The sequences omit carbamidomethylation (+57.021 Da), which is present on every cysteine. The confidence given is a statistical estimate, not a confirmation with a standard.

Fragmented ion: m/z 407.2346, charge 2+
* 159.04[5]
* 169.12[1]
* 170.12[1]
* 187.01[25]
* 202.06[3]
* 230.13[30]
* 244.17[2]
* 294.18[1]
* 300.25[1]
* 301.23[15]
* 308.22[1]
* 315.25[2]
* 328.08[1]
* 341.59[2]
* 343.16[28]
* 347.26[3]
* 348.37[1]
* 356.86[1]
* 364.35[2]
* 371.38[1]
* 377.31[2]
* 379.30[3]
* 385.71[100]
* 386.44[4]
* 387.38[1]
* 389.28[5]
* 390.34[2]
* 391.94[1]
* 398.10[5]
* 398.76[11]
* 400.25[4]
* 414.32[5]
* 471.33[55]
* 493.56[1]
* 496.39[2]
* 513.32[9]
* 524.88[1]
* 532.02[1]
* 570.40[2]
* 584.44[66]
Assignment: [Carbamyl]-WIGIGPK
Confidence: probable
Modifications: carbamylation on the N-terminus | Theoretical neutral mass: 812.4545 Da | Precursor error: +0.2 ppm | Intensity explained: 55% | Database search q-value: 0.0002 | Taxon: Bacillus subtilis
Annotation: y2 244.17, y3 301.23, y4 414.32, y5 471.33, y6 584.44, b1 230.13, b2 343.16, b3 400.25, b4 513.32, b5 570.40, a1 202.06, imm(W) 159.04

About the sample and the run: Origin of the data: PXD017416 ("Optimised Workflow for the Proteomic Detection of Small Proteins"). Sample source (organism): Bacillus subtilis subsp. subtilis str. 168. The sample: strain: 168 trp+; material: cells; extract: Lys-C digest; method: LTQ Orbitrap Elite, CID. Ion dissociation was performed by CID. Expect fragment mass errors of up to 0.5 m/z.